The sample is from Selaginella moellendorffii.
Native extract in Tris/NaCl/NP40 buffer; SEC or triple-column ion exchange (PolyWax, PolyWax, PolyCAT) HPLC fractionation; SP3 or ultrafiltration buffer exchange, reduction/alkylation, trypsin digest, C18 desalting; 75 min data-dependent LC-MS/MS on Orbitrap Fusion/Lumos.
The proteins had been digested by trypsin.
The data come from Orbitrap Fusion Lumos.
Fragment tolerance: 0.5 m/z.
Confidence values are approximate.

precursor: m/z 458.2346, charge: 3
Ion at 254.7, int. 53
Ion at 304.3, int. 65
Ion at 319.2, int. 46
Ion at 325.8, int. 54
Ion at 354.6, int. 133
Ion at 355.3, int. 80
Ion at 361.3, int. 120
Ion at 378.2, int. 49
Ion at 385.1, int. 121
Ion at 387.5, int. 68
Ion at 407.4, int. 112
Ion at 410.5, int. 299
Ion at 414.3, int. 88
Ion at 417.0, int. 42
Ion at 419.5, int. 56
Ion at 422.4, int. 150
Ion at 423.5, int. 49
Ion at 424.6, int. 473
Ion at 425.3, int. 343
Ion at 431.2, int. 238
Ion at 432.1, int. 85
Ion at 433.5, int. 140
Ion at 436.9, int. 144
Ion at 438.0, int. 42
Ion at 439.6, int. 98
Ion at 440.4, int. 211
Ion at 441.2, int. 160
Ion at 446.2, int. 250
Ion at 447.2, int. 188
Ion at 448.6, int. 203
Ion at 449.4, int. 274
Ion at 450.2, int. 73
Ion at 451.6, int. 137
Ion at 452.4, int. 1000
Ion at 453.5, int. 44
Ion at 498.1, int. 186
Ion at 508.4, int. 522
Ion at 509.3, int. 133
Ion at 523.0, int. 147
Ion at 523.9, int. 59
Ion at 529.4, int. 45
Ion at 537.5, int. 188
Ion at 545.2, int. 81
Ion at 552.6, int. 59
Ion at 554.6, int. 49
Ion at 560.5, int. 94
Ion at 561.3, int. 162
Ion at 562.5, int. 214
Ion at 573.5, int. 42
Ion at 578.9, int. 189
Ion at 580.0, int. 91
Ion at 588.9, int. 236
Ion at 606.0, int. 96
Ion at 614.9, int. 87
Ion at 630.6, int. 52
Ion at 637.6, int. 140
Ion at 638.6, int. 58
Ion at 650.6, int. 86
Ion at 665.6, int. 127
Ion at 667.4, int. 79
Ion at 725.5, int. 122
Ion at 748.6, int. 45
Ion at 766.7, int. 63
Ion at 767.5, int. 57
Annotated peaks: y6(2+) at 354.6, y3 at 361.3, b8-H2O(2+) at 424.6, b8(2+) at 433.5, precursor-H2O(3+) at 452.4, y4 at 508.4, y4 13C at 509.3
Proposed peptides:
- DSHVLLTVM[Oxidation]EGR, 90%
PTMs: oxidation on M9
Elemental formula: C57H97N17O20S
Precursor mass error: +0.2 ppm
Backbone bonds with an ion: 3 of 11
Residues whose order the peaks leave open: D1-L6, T7-V8, E10-R12